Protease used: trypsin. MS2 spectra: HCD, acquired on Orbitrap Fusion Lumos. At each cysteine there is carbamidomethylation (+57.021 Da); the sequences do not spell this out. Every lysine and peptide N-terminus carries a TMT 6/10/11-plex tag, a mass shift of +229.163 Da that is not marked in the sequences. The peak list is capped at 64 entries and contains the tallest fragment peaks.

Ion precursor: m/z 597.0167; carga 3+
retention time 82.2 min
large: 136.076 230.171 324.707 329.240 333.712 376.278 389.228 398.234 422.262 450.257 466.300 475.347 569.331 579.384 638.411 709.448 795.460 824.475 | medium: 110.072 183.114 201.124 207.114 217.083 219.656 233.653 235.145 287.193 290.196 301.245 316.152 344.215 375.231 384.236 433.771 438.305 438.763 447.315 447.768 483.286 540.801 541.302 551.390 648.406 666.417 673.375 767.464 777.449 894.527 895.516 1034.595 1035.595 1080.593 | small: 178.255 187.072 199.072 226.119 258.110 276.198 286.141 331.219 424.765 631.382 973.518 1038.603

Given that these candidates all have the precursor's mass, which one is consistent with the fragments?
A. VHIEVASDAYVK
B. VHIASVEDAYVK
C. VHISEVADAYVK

VHISEVADAYVK, candidate C. b and y ions matched to peaks: 14 for A, 13 for B and 20 for C.

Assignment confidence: 0.99
Ion assignments:
  376.278 y_1+
  475.347 y_2+
  638.411 y_3+
  709.448 y_4+
  824.475 y_5+
  895.516 y_6+
  329.240 b_1+
  466.300 b_2+
  233.653 b_2++
  579.384 b_3+
  290.196 b_3++
  666.417 b_4+
  333.712 b_4++
  795.460 b_5+
  398.234 b_5++
  894.527 b_6+
  447.768 b_6++
  483.286 b_7++
  1080.593 b_8+
  540.801 b_8++
  648.406 b_4-H2O+
  324.707 b_4-H2O++
  777.449 b_5-H2O+
  389.228 b_5-H2O++
  438.763 b_6-H2O++
  301.245 a_1+
  438.305 a_2+
  551.390 a_3+
  767.464 a_5+
  183.114 int. IS-H2O
  187.072 int. AD
  199.072 int. SE-H2O
  201.124 int. IS
  217.083 int. SE
  258.110 int. ADA
  286.141 int. VAD
  316.152 int. SEV
  110.072 immonium H
  136.076 immonium Y
  230.171 tag ion
  541.302 b_8++ 13C